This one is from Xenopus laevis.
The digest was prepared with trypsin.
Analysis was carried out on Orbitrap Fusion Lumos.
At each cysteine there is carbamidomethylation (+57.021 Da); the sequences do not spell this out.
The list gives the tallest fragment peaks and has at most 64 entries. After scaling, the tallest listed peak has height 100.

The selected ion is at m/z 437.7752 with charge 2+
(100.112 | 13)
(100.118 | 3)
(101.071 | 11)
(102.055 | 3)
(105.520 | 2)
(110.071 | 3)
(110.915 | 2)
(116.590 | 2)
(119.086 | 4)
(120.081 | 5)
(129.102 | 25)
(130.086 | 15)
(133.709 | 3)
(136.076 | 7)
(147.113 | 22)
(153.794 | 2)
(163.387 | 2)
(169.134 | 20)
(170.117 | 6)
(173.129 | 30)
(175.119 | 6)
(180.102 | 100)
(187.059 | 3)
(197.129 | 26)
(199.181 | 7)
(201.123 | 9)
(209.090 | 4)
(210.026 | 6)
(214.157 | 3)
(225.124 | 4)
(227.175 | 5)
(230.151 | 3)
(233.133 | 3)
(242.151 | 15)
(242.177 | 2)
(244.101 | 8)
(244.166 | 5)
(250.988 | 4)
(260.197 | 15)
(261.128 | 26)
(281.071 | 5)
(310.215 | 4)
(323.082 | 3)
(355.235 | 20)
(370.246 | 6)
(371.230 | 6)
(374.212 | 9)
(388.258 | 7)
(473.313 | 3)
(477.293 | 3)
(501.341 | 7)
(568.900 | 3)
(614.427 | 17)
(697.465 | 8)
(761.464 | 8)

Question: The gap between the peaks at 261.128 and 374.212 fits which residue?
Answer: The two peaks differ by 113.084; this matches leucine or isoleucine (L/I), residue mass 113.084.

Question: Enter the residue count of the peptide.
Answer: 7 residues.

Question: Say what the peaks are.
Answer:
147.113,y1
260.197,y2
388.258,y3
501.341,y4
614.427,y5
761.464,y6
261.128,b2
374.212,b3
129.102,y1-H2O
130.086,y1-NH3
370.246,y3-H2O
371.230,y3-NH3
697.465,y6-CH4SO
197.129,b2-CH4SO
310.215,b3-CH4SO
233.133,a2
355.235,internal LIQ
101.071,immonium Q

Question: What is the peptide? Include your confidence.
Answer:
1. LM[+15.9949]LIQIK	90%
2. LM[+15.9949]LLQIK	10%
These differ only by I and L, which have the same mass.